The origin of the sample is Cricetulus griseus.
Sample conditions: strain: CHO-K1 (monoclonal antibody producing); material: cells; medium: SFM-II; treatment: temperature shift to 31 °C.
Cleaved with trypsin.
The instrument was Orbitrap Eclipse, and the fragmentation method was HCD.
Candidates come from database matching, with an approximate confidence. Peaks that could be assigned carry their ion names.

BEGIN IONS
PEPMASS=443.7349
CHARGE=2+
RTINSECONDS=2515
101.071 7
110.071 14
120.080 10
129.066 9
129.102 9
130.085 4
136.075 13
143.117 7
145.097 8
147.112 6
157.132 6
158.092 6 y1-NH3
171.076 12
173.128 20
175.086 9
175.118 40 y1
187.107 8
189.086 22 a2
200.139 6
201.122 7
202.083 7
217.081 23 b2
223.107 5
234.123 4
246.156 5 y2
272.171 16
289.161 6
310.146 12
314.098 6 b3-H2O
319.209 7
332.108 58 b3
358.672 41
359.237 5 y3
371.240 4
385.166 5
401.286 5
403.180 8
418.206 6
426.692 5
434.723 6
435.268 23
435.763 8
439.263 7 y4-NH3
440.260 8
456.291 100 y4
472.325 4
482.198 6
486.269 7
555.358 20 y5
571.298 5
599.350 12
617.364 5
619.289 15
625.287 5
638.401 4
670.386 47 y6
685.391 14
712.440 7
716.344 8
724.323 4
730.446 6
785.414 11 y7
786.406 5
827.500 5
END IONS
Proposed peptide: TDDVPLAR, 99%
Elemental formula: C37H63N11O14; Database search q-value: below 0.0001; Precursor neutral mass: 885.455 Da; Residues whose order the peaks leave open: none